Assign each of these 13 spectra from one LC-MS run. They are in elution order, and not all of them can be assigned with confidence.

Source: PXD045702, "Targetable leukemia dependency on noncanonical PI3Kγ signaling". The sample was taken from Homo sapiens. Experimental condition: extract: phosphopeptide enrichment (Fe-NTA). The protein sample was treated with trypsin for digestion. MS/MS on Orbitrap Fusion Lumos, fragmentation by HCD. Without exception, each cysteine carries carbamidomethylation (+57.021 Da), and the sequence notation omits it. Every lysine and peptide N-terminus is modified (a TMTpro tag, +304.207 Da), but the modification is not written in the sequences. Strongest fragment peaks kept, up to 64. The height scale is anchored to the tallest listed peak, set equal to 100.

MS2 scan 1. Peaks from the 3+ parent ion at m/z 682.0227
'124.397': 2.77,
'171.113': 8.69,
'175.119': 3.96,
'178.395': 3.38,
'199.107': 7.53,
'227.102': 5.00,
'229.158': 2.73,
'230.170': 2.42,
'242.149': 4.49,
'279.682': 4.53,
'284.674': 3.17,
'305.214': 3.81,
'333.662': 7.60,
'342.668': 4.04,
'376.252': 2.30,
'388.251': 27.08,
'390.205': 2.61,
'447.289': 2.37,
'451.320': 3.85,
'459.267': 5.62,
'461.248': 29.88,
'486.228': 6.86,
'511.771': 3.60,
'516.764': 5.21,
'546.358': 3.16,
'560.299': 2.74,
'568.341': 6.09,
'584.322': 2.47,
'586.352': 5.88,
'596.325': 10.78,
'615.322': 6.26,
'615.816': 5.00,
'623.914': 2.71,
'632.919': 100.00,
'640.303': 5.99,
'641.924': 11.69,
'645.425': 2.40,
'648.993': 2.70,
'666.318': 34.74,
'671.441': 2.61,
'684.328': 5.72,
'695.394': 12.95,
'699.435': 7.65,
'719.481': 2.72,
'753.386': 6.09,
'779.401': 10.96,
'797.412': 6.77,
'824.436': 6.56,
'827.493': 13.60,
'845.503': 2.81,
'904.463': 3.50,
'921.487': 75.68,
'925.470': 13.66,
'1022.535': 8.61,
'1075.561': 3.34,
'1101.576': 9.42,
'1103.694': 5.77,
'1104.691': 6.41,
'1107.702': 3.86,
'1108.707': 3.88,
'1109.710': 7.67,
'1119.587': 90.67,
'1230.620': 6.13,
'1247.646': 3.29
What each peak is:
175.119: y1
459.267: y4
596.325: y5
695.394: y6
824.436: y7
921.487: y8
461.248: y8²⁺
511.771: y9²⁺
1119.587: y10
560.299: y10²⁺
1247.646: y11
486.228: b1
684.328: b3
797.412: b4
925.470: b5
904.463: y8-NH3
1101.576: y10-H2O
1230.620: y11-NH3
615.322: y11-H2O²⁺
615.816: y11-NH3²⁺
586.352: b3-H3PO4
666.318: b3-H2O
699.435: b4-H3PO4
779.401: b4-H2O
827.493: b5-H3PO4
1022.535: prec²⁺
171.113: int(GL)
199.107: int(PT)
227.102: int(PE)
242.149: int(LQ)
305.214: intact tag
Sequence: T[+79.9663]PTLQPTPEVHNGLR
Probability: 99%
Other contenders: none in contention
Monoisotopic mass: 2043.0475 Da
Matched intensity: 62%
Cleavages seen: 11 of 14

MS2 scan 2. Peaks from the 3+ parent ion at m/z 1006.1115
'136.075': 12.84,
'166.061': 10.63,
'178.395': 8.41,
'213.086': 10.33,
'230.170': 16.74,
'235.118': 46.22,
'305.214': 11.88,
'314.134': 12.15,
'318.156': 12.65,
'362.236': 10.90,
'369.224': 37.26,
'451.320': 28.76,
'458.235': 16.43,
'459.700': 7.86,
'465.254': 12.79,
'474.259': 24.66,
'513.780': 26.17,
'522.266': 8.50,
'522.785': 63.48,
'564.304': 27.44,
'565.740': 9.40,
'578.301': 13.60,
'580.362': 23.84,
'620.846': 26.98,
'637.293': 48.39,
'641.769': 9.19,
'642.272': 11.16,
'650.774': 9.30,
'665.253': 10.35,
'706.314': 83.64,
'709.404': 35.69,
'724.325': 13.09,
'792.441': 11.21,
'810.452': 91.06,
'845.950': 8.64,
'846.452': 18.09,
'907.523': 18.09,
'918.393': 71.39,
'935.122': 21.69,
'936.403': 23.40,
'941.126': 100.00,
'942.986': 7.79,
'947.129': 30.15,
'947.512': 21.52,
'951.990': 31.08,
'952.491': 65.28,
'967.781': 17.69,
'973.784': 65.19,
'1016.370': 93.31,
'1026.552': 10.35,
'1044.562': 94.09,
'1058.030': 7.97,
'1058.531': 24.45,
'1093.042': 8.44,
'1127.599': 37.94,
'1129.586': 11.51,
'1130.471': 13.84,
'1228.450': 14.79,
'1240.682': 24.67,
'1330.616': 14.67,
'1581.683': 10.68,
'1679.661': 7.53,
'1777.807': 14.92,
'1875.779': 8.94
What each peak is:
451.320: y1
580.362: y2
709.404: y3
810.452: y4
947.512: y5
474.259: y5²⁺
1044.562: y6
522.785: y6²⁺
362.236: b1
522.266: b2
637.293: b3
1016.370: b6
1228.450: b8
792.441: y4-H2O
465.254: y5-H2O²⁺
1026.552: y6-H2O
513.780: y6-H2O²⁺
1127.599: y7-H3PO4
564.304: y7-H3PO4²⁺
1240.682: y8-H3PO4
620.846: y8-H3PO4²⁺
845.950: y12-H3PO4²⁺
951.990: y14-H3PO4²⁺
1058.030: y16-H3PO4²⁺
706.314: b4-H3PO4
918.393: b6-H3PO4
1130.471: b8-H3PO4
213.086: int(PD)
235.118: int(PH)
314.134: int(PDT)
136.075: imm. Y
305.214: intact tag
952.491: y14-H3PO4²⁺ 13C
Sequence: GCDS[+79.9663]PDPDTSYVLT[+79.9663]PHTEEK
Probability: 99%
Other contenders: none in contention
Monoisotopic mass: 3015.3107 Da
Matched intensity: 65%
Cleavages seen: 11 of 19

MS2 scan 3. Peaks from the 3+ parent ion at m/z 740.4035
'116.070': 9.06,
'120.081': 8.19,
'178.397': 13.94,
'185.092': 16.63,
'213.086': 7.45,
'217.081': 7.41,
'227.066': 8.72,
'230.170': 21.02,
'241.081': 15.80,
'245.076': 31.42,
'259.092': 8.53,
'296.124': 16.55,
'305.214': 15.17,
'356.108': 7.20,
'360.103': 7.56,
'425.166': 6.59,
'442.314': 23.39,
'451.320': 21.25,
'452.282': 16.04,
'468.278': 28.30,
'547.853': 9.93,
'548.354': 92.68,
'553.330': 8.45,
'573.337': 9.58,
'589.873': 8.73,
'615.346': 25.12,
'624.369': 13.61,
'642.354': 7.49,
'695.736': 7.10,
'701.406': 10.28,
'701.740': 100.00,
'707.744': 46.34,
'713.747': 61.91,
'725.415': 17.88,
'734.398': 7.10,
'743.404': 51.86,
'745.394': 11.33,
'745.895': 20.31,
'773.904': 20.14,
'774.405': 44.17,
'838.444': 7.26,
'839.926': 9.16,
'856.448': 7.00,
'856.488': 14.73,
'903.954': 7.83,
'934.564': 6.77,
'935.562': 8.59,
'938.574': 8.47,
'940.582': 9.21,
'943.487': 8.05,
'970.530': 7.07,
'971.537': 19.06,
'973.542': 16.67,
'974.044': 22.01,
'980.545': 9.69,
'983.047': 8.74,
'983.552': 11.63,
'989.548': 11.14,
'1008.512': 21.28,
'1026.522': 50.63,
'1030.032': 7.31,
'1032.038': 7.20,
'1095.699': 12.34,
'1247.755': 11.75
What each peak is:
451.320: y1
442.314: y2²⁺
1095.699: y4
548.354: y4²⁺
452.282: b1
553.330: b2
624.369: b3
725.415: b4
856.448: b5
943.487: b6
589.873: y5-H3PO4²⁺
838.444: b5-H2O
1026.522: b7-H3PO4
707.744: prec-H3PO4³⁺
734.398: prec-H2O³⁺
120.081: imm. F
305.214: intact tag
Sequence: FTATMST[+79.9663]PDKK
Probability: 99%
Other contenders: none in contention
Monoisotopic mass: 2218.1890 Da
Matched intensity: 31%
Cleavages seen: 9 of 10

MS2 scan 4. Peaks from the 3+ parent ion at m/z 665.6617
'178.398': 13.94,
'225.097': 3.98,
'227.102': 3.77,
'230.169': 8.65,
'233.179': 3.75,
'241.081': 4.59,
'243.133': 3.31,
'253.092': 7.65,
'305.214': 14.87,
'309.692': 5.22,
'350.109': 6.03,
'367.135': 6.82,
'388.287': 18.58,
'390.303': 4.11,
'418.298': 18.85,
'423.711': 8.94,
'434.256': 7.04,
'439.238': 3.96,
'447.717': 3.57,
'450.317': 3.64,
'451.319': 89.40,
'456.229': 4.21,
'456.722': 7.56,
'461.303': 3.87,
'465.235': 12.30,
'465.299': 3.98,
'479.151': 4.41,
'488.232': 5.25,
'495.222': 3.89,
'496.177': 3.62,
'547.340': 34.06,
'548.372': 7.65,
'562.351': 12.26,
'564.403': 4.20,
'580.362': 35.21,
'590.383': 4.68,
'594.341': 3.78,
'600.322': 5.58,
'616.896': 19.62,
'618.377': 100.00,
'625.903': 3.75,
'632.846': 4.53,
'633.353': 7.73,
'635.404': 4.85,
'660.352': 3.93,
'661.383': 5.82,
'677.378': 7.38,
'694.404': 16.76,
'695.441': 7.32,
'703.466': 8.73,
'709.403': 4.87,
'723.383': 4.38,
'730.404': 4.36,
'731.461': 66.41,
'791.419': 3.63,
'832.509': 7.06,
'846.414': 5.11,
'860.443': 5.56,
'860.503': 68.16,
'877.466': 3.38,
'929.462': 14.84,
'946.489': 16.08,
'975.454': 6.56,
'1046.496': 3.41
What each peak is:
451.319: y1
580.362: y2
694.404: y3
975.454: y5
418.298: b1
547.340: b2
618.377: b3
731.461: b4
860.503: b5
562.351: y2-H2O
677.378: y3-NH3
791.419: y4-NH3
877.466: y5-H3PO4
439.238: y5-H3PO4²⁺
390.303: a1
590.383: a3
703.466: a4
832.509: a5
243.133: int(LE)
305.214: intact tag
Sequence: LEALECS[+79.9663]NNEK
Probability: 99%
Other contenders: none in contention
Monoisotopic mass: 1993.9677 Da
Matched intensity: 63%
Cleavages seen: 9 of 10

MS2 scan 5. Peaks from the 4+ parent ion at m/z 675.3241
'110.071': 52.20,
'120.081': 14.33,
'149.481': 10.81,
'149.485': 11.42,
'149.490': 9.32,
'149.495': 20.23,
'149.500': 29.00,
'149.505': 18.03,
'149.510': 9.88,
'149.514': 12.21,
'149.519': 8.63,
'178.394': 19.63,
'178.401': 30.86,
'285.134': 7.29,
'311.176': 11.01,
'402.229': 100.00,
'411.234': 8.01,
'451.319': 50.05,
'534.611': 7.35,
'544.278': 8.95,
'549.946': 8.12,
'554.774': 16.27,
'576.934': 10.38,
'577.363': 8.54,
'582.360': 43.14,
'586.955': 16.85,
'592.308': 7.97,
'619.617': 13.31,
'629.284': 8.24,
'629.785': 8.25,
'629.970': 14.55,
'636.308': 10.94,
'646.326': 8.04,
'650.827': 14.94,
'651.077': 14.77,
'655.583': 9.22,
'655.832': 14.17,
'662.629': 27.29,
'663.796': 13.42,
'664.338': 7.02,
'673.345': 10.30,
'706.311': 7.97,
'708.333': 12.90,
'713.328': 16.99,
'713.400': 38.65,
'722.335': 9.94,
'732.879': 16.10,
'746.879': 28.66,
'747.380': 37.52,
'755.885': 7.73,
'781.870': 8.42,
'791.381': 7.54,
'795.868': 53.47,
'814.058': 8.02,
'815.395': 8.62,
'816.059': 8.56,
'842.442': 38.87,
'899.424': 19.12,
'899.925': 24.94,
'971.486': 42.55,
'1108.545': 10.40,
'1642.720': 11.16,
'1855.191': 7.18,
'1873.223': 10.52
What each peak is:
451.319: y1
582.360: y2
713.400: y3
842.442: y4
971.486: y5
1108.545: y6
554.774: y6²⁺
899.424: y13²⁺
311.176: b2²⁺
629.284: b8²⁺
722.335: b10²⁺
795.868: b11²⁺
619.617: b13³⁺
662.629: b14³⁺
706.311: b15³⁺
402.229: b4-H3PO4²⁺
663.796: b9-H2O²⁺
673.345: b10-H3PO4²⁺
713.328: b10-H2O²⁺
746.879: b11-H3PO4²⁺
650.827: prec-H3PO4⁴⁺
285.134: int(FH)
110.071: imm. H
120.081: imm. F
629.785: b8²⁺ 13C
651.077: prec-H3PO4⁴⁺ 13C
747.380: b11-H3PO4²⁺ 13C
899.925: y13²⁺ 13C
Sequence: CRLS[+79.9663]PSGDSVFHEEMMK
Probability: 98%
Other contenders: none in contention
Monoisotopic mass: 2697.2611 Da
Matched intensity: 63%
Cleavages seen: 10 of 16

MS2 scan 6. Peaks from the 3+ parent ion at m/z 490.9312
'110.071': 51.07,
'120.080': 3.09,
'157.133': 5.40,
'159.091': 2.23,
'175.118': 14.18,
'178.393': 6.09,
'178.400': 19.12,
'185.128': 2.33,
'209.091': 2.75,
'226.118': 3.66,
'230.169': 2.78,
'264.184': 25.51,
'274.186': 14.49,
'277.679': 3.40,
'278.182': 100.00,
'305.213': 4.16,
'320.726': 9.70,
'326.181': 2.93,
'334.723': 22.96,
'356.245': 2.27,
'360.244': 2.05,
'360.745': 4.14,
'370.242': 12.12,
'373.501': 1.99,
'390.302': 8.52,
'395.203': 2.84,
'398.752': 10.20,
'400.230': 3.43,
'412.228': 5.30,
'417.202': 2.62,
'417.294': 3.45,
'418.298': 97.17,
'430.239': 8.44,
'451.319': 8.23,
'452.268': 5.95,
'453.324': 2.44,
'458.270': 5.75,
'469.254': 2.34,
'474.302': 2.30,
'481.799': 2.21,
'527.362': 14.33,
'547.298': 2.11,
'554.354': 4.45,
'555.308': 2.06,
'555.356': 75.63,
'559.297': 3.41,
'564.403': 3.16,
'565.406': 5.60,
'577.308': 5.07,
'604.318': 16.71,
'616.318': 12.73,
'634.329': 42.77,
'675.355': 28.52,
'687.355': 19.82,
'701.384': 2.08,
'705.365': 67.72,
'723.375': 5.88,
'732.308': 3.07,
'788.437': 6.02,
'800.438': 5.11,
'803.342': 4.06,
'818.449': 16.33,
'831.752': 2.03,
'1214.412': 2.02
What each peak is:
175.118: y1
274.186: y2
732.308: y6
803.342: y7
418.298: b1
555.356: b2
278.182: b2²⁺
334.723: b3²⁺
370.242: b4²⁺
398.752: b5²⁺
430.239: y4-H3PO4
577.308: y5-H3PO4
634.329: y6-H3PO4
705.365: y7-H3PO4
818.449: y8-H3PO4
390.302: a1
527.362: a2
458.270: prec-H3PO4³⁺
157.133: int(LA-CO)
185.128: int(LA)
110.071: imm. H
120.080: imm. F
305.213: intact tag
Sequence: LHLAGFSS[+79.9663]VR
Probability: 75%
Other contenders: LHLAGFS[+79.9663]SVR, probability 25%
The site of the modification is ambiguous.

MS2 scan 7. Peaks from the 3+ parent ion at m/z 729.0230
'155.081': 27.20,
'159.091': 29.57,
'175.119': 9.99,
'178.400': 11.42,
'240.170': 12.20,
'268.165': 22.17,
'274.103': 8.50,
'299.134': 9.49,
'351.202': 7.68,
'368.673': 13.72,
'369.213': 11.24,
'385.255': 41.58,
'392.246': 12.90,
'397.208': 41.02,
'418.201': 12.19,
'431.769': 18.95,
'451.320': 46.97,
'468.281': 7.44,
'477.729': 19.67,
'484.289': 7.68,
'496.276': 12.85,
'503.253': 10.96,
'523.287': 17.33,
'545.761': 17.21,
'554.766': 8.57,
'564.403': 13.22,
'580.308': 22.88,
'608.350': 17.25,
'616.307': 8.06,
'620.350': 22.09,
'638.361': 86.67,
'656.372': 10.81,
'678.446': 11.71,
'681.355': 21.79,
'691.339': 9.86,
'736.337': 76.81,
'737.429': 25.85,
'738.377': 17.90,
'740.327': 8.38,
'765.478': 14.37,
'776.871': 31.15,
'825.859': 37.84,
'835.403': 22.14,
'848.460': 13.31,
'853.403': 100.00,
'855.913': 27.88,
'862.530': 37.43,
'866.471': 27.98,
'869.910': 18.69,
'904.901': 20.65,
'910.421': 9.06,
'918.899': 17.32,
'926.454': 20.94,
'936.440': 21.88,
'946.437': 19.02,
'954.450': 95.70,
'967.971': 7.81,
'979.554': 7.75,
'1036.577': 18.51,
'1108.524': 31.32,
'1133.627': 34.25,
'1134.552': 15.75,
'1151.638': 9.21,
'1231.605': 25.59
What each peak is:
175.119: y1
385.255: y3
736.337: y6
368.673: y6²⁺
835.403: y7
1134.552: y10
1231.605: y11
616.307: y11²⁺
392.246: b1
523.287: b2
580.308: b3
681.355: b4
738.377: b5
853.403: b6
954.450: b7
1108.524: b9
638.361: y6-H3PO4
737.429: y7-H3PO4
866.471: y8-H3PO4
946.437: y8-H2O
979.554: y9-H3PO4
1036.577: y10-H3PO4
1133.627: y11-H3PO4
936.440: b7-H2O
926.454: a7
155.081: int(PG)
268.165: int(PGL)
274.103: int(TGD)
369.213: int(TPGL)
397.208: int(PGLE)
496.276: int(PGLEV)
Sequence: SMGTGDTPGLEVPSS[+79.9663]PLR
Probability: 90%
Other contenders: SMGTGDTPGLEVPS[+79.9663]SPLR, probability 5%
The site of the modification is ambiguous.
Monoisotopic mass: 2184.0458 Da
Matched intensity: 62%
Cleavages seen: 13 of 17

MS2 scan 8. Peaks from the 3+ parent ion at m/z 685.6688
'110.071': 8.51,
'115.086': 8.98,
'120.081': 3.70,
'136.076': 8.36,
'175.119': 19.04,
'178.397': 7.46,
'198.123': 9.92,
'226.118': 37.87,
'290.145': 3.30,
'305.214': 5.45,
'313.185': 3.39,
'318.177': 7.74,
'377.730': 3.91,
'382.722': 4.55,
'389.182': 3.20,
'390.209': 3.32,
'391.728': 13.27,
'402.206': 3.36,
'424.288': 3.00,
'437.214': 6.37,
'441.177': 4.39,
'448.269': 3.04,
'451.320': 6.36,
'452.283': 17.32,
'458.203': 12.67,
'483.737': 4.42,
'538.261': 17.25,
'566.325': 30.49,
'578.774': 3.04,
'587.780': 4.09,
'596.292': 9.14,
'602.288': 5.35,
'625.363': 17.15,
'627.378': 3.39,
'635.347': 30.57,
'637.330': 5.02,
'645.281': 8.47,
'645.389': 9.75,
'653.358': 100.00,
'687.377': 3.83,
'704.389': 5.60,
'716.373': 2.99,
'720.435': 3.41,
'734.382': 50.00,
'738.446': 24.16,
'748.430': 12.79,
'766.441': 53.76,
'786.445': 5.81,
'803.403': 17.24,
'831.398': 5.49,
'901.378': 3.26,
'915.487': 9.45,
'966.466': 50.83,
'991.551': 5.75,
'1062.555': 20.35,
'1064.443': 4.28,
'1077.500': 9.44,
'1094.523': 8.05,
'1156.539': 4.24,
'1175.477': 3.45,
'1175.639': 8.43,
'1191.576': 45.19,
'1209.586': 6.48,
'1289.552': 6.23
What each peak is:
175.119: y1
290.145: y2
437.214: y3
538.261: y4
637.330: y5
734.382: y6
901.378: y7
1064.443: y8
1289.552: y10
645.281: y10²⁺
452.283: b1
566.325: b2
653.358: b3
766.441: b4
991.551: b6
716.373: y6-H2O
803.403: y7-H3PO4
402.206: y7-H3PO4²⁺
966.466: y8-H3PO4
483.737: y8-H3PO4²⁺
1094.523: y9-H3PO4
1175.477: y9-NH3
1191.576: y10-H3PO4
596.292: y10-H3PO4²⁺
635.347: b3-H2O
748.430: b4-H2O
424.288: a1
625.363: a3
738.446: a4
198.123: int(PQ-CO)
226.118: int(PQ)
389.182: int(PQY)
120.081: imm. F
136.076: imm. Y
305.214: intact tag
Sequence: FNSLPQYS[+79.9663]PVTFDR
Probability: 99%
Other contenders: none in contention
Monoisotopic mass: 2053.9835 Da
Matched intensity: 76%
Cleavages seen: 12 of 13

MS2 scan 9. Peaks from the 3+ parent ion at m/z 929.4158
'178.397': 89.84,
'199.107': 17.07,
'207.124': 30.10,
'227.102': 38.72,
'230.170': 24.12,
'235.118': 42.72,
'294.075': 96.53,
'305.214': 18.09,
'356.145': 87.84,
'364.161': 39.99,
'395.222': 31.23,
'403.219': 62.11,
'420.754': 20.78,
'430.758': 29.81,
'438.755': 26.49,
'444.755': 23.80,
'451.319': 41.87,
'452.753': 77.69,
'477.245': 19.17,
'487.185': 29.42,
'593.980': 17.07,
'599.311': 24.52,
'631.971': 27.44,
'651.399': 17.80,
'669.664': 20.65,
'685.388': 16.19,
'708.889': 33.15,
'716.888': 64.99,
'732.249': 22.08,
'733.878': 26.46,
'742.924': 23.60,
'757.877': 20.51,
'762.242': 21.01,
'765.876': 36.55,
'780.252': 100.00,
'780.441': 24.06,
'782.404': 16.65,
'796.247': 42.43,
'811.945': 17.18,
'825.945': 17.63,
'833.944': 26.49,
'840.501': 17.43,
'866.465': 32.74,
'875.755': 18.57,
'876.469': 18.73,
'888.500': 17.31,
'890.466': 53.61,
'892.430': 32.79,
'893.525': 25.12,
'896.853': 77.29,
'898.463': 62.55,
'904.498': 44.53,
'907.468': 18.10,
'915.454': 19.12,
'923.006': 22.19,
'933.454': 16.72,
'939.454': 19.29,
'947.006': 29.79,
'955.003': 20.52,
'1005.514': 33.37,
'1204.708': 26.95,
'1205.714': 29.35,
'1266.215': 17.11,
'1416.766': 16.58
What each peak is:
294.075: y2
780.252: y6
765.876: b10²⁺
762.242: y6-H2O
403.219: b4-H3PO4²⁺
904.498: b5-H3PO4
452.753: b5-H3PO4²⁺
716.888: b10-H3PO4²⁺
833.944: b12-H3PO4²⁺
898.463: b13-H3PO4²⁺
955.003: b14-H3PO4²⁺
356.145: int(PEE)
364.161: int(PHE)
477.245: int(PHEI)
487.185: int(PEEM)
305.214: intact tag
Sequence: RQM[+15.9949]S[+79.9663]VPGIFNPHEIPEEMCD
Probability: 85%
Other contenders: none in contention
Monoisotopic mass: 2785.2236 Da
Matched intensity: 38%
Cleavages seen: 3 of 19

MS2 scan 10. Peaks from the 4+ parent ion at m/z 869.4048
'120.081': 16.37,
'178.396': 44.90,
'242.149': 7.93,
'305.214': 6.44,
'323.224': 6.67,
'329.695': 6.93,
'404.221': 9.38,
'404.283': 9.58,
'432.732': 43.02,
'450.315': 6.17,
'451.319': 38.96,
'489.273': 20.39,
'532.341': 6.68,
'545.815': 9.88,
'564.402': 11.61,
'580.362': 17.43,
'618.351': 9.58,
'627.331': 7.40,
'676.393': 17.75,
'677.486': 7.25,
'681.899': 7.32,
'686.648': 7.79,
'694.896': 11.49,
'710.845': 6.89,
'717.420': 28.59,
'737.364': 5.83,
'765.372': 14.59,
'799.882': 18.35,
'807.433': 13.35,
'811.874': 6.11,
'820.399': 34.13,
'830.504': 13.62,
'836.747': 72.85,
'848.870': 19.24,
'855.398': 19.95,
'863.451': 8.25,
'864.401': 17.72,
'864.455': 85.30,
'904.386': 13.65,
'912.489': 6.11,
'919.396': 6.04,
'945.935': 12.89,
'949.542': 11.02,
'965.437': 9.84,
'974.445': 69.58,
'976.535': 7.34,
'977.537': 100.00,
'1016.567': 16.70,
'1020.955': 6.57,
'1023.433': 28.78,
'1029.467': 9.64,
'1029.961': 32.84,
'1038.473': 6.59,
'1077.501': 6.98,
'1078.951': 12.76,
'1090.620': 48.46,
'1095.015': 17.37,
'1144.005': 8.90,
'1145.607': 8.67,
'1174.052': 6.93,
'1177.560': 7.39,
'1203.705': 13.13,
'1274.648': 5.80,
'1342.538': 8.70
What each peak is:
451.319: y1
580.362: y2
717.420: y3
830.504: y4
1016.567: y6
1145.607: y7
1274.648: y8
404.283: b1
532.341: b2
676.393: b4
807.433: b5
864.455: b6
977.537: b7
1090.620: b8
1203.705: b9
765.372: y11-H3PO4²⁺
848.870: y12-H3PO4²⁺
1023.433: y15-H3PO4²⁺
1144.005: y17-H3PO4²⁺
949.542: a7
242.149: int(LQ)
305.214: intact tag
Sequence: VQSGMGLILQGYES[+79.9663]GS[+79.9663]EEEGEIHEK
Probability: 98%
Other contenders: none in contention
Monoisotopic mass: 3473.5960 Da
Matched intensity: 44%
Cleavages seen: 15 of 24

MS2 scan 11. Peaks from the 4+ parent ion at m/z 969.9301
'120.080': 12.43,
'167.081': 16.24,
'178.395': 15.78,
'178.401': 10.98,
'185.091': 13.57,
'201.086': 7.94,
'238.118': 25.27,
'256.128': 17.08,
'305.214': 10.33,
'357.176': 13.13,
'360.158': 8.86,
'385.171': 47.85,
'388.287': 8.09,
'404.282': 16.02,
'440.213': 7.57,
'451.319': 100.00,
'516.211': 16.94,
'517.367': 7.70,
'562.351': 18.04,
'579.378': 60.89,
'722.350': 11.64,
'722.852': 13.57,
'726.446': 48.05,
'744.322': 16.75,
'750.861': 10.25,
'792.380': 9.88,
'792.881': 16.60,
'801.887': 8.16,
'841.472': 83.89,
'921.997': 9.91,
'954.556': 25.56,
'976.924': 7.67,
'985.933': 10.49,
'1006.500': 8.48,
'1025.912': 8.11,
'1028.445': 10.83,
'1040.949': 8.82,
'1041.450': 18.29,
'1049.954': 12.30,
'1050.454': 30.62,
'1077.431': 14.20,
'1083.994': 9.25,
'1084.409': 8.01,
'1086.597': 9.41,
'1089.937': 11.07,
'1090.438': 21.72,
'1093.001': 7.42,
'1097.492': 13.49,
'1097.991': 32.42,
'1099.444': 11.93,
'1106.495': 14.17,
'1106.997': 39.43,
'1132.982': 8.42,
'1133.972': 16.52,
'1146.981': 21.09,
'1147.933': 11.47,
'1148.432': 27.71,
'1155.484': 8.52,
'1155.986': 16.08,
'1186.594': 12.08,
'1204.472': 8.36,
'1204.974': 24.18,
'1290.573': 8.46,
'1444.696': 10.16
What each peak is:
451.319: y1
579.378: y2
726.446: y3
841.472: y4
954.556: y5
404.282: b1
517.367: b2
1186.594: b8
722.350: b10²⁺
750.861: b11²⁺
1147.933: b17²⁺
1204.472: b18²⁺
562.351: y2-NH3
792.380: b12-H3PO4²⁺
1155.484: b18-H3PO4²⁺
238.118: int(PSA-H2O)
256.128: int(PSA)
360.158: int(MID)
385.171: int(PSAE)
516.211: int(PSAEM)
120.080: imm. F
305.214: intact tag
722.852: b10²⁺ 13C
792.881: b12-H3PO4²⁺ 13C
1148.432: b17²⁺ 13C
1155.986: b18-H3PO4²⁺ 13C
Sequence: VLSGNCNHQEGT[+79.9663]S[+79.9663]SDDELPSAEMIDFQK
Probability: 45%
Other contenders: VLSGNCNHQEGT[+79.9663]SS[+79.9663]DDELPSAEMIDFQK, probability 40%; VLSGNCNHQEGTS[+79.9663]S[+79.9663]DDELPSAEMIDFQK, probability 10%
The site of the modification is ambiguous.

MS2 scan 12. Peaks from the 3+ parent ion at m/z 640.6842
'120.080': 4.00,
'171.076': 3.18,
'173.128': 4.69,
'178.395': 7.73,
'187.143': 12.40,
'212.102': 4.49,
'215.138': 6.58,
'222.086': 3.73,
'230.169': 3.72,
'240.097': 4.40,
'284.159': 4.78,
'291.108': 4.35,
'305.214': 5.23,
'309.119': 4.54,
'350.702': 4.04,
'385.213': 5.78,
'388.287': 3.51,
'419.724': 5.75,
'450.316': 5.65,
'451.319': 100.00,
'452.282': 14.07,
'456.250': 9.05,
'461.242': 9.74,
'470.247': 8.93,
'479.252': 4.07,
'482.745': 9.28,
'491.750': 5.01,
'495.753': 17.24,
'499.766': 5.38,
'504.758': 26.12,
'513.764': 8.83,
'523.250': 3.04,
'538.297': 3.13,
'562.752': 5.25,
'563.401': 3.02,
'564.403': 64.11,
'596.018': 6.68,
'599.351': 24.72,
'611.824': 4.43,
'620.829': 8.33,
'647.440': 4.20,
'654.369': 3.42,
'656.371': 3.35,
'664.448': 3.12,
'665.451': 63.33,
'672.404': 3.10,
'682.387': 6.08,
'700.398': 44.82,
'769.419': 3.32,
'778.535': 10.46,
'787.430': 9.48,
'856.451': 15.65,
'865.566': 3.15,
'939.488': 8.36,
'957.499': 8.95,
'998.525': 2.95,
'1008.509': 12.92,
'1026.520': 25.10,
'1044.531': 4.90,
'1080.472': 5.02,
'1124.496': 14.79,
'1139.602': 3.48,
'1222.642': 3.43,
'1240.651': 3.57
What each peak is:
451.319: y1
564.403: y2
665.451: y3
778.535: y4
865.566: y5
452.282: b1
599.351: b2
700.398: b3
787.430: b4
647.440: y3-H2O
682.387: b3-H2O
769.419: b4-H2O
856.451: b5-H3PO4
957.499: b6-H3PO4
1044.531: b7-H3PO4
1124.496: b7-H2O
672.404: a3
187.143: int(LT-CO)
215.138: int(LT)
120.080: imm. F
305.214: intact tag
Sequence: FFTSS[+79.9663]TSLTLK
Probability: 85%
Other contenders: FFTS[+79.9663]STSLTLK, probability 5%
The site of the modification is ambiguous.
Monoisotopic mass: 1919.0302 Da
Matched intensity: 60%
Cleavages seen: 9 of 10

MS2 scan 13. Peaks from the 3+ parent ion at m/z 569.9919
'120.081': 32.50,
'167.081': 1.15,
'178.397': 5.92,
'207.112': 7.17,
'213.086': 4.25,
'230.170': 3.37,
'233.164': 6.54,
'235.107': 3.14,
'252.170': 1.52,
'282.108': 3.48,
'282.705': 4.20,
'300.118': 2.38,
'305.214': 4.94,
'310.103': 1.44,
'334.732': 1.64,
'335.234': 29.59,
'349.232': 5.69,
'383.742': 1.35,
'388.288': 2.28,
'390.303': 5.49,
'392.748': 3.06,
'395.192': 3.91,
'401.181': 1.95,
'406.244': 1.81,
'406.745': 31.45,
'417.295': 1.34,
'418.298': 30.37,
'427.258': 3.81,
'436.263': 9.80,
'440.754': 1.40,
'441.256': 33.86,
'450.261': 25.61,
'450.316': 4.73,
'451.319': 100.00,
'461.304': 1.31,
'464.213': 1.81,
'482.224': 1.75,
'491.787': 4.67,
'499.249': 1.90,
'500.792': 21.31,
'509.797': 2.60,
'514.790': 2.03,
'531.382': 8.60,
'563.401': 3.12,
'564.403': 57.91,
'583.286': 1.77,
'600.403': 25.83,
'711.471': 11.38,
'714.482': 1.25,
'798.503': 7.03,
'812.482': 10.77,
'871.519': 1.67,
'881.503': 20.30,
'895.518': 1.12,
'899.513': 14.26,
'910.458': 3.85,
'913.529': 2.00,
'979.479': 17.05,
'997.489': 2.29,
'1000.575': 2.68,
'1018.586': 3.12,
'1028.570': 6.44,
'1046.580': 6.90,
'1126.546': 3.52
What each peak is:
451.319: y1
564.403: y2
282.705: y2²⁺
711.471: y3
798.503: y4
913.529: y5
418.298: b1
531.382: b2
910.458: b5
997.489: b6
895.518: y5-H2O
600.403: b3-H3PO4
812.482: b5-H3PO4
899.513: b6-H3PO4
979.479: b6-H2O
1046.580: b7-H3PO4
1126.546: b7-H2O
390.303: a1
207.112: int(SF-CO)
213.086: int(PD)
235.107: int(SF)
282.108: int(PDS-H2O)
300.118: int(PDS)
120.081: imm. F
305.214: intact tag
Sequence: ILS[+79.9663]PDSFIK
Probability: 99%
Other contenders: none in contention
Monoisotopic mass: 1706.9505 Da
Matched intensity: 59%
Cleavages seen: 7 of 8